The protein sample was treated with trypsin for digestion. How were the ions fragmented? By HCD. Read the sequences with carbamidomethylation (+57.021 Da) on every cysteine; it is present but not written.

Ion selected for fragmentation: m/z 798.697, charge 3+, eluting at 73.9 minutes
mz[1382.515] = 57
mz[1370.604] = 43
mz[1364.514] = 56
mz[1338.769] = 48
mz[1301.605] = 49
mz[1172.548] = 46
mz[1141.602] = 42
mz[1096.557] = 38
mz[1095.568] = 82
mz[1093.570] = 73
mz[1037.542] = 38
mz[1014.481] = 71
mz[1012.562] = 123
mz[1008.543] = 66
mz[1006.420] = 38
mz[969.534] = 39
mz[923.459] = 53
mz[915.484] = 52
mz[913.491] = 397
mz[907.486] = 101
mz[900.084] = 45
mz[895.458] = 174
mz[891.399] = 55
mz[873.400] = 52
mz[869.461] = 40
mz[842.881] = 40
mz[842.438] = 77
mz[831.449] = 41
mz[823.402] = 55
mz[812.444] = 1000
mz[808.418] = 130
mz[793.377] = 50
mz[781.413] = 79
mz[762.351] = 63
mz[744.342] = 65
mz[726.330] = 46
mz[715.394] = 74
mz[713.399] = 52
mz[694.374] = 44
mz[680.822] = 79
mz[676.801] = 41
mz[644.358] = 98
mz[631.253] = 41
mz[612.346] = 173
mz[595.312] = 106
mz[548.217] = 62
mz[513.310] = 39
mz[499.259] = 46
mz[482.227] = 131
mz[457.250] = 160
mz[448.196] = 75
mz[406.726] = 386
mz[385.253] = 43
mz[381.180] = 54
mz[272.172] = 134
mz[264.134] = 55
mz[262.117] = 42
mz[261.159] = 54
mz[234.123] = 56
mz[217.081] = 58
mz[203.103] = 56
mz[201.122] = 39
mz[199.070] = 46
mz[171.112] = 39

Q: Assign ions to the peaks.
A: 272.172 y2 +PR, 385.253 y3 +I, 513.310 y4 +Q, 644.358 y5 +M, 715.394 y6 +A, 812.444 y7 +P, 406.726 y7²⁺, 913.491 y8 +T, 457.250 y8²⁺, 1012.562 y9 +V, 1141.602 y10 +E, 203.103 b2 +TT, 548.217 b5 +SEE, 762.351 b7 +TL, 891.399 b8 +E, 1006.420 b9 +D, 1382.515 b12 +CSE, 631.253 b6-H2O, 744.342 b7-H2O, 1364.514 b12-H2O, 199.070 internal SE-H2O, 201.122 internal VT, 217.081 internal SE

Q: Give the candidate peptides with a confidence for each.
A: TTSEETLEDCSEVTPAMQIPR
Certainty: secure